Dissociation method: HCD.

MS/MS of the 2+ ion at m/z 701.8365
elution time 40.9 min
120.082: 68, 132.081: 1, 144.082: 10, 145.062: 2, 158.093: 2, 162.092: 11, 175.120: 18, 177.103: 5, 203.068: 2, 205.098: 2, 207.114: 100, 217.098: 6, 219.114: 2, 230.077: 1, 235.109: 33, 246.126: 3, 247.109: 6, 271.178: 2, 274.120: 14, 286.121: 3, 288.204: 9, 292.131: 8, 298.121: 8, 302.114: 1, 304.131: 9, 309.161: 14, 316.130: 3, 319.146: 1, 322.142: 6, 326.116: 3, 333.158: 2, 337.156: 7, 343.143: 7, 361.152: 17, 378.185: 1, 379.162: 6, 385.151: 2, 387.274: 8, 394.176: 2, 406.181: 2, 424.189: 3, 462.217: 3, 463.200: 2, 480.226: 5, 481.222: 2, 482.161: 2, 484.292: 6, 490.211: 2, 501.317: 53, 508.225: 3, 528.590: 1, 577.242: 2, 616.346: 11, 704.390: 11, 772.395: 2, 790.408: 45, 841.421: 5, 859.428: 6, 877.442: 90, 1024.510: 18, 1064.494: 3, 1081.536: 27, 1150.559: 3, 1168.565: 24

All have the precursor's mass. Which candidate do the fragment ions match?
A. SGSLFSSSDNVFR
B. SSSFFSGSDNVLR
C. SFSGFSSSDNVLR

C. Count of matched b and y ions: 2 for A, 5 for B and 13 for C.

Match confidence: 99%
Ions assigned:
| m/z | ion |
|---|---|
| 207.114 | a2 |
| 877.442 | y8 |
| 120.082 | immonium F |
| 501.317 | y4 |
| 790.408 | y7 |
| 235.109 | b2 |
| 1081.536 | y10 |
| 1168.565 | y11 |
| 175.120 | y1 |
| 1024.510 | y9 |
| 361.152 | b4-H2O |
| 274.120 | internal FSG-H2O |
| 616.346 | y5 |
| 304.131 | b3-H2O |
| 288.204 | y2 |
| 387.274 | y3 |
| 292.131 | internal FSG |
| 859.428 | y8-H2O |
| 322.142 | b3 |
| 217.098 | b2-H2O |
| 484.292 | y4-NH3 |
| 379.162 | b4 |
| 177.103 | internal GF-CO |
| 508.225 | b5-H2O |
| 1150.559 | y11-H2O |
| 145.062 | internal SG |
| 203.068 | internal SD |
| 772.395 | y7-H2O |
| 271.178 | y2-NH3 |
| 158.093 | y1-NH3 |
| 205.098 | internal GF |
| 230.077 | internal DN |